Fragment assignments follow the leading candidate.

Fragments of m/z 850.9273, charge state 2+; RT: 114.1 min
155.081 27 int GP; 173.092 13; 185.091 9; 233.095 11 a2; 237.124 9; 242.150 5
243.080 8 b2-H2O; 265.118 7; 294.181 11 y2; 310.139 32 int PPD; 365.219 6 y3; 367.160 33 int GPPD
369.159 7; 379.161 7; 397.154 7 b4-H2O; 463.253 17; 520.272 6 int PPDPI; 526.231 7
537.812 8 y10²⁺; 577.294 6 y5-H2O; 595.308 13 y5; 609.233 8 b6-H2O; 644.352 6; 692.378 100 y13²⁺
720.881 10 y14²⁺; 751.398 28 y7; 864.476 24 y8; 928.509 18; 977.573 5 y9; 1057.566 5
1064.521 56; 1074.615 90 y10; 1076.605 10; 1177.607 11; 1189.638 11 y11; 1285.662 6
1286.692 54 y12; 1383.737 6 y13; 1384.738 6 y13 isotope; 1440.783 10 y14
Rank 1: EMGPPDPILGVTEAFK
Chance of being right: 99%
Molecular formula: C77H121N17O24S
Explained intensity: 73%
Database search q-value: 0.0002

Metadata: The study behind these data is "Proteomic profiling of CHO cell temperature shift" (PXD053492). The specimen is from Cricetulus griseus. Experimental condition: strain: CHO-K1 (monoclonal antibody producing); material: cells; medium: SFM-II; treatment: temperature shift to 31 °C. The proteins were cleaved with trypsin. Spectra from Orbitrap Eclipse, fragmentation method HCD.